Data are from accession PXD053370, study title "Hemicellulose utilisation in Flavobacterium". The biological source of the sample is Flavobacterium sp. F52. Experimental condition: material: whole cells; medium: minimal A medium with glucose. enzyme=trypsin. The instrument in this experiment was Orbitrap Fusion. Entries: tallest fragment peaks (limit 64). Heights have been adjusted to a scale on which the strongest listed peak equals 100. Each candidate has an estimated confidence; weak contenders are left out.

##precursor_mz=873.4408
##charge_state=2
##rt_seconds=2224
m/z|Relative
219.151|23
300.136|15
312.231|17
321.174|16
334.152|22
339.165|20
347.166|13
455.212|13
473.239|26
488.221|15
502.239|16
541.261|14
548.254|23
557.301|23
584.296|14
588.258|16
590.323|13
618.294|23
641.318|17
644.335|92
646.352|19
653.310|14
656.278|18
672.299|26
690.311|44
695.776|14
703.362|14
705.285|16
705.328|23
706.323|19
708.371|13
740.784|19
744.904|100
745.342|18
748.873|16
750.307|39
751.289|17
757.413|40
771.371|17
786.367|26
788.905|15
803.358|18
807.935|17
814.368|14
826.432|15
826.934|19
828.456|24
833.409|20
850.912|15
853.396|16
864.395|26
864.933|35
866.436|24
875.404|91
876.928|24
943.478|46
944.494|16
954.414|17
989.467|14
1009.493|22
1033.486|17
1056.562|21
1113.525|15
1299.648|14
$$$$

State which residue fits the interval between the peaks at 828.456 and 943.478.
The spacing of 115.022 matches asparagine (N) with deamidation, whose residue mass is 115.027.

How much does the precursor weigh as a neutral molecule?
Multiplying (m/z − 1.00728) by 2 gives a neutral mass of 1744.867 Da.

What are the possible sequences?
MTTLNELN(+0.98)AISPIDGR, 99%

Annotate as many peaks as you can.
y3 347.166 | y5 557.301 | y11-18^2 584.296 | y12-18^2 641.318 | y6 644.335 | b6-18 672.299 | b6 690.311 | y14-17^2 748.873 | y7 757.413 | b7-17 786.367 | y8 828.456 | parent-17^2 864.933 | y9 943.478 | b9 989.467 | y10 1056.562 | y12 1299.648

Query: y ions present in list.
y3, y5, y6, y7, y8, y9, y10 and y12.

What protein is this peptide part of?
Adenylosuccinate lyase (purB, A0A1G5I344, Flavobacterium anhuiense), residues 1 to 16.